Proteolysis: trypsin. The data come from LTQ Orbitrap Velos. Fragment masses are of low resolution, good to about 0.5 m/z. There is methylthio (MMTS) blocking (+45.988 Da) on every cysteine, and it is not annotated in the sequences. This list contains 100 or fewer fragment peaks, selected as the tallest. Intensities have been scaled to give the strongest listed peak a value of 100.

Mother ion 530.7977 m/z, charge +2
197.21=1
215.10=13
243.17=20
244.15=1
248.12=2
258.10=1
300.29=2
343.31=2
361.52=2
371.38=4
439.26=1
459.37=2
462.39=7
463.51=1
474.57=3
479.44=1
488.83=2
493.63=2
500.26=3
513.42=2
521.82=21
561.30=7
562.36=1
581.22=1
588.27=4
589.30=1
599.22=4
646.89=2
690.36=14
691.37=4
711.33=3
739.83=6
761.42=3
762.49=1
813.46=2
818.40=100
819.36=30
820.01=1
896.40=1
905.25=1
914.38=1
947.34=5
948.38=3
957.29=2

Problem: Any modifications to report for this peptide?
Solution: No modifications to list.

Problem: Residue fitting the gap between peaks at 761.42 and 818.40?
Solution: The spacing comes out at 56.98. That corresponds to glycine (G), residue mass 57.02.

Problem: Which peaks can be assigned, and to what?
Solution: y4 = 462.39, y5 +V = 561.30, y6 +E = 690.36, y7 +A = 761.42, y8 +G = 818.40, y9 +E = 947.34, y9²⁺ = 474.57, b2 +LE = 243.17, b3 +G = 300.29, b4 +A = 371.38, b5 +E = 500.26, b6 +V = 599.22, a2 = 215.10, precursor-H2O²⁺ = 521.82, y4 iso1 = 463.51, y5 iso1 = 562.36, y6 iso1 = 691.37, y7 iso1 = 762.49, y8 iso1 = 819.36, y9 iso1 = 948.38

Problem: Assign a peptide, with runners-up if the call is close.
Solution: LEGAEVTLTK, very high, 99%

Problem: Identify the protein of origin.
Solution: Complement component 1 Q subcomponent-binding protein, mitochondrial (BEMITA_LOCUS9743, A0A9P0AIC2), residues 118 to 127 (not unique: other genes encoding it, 2).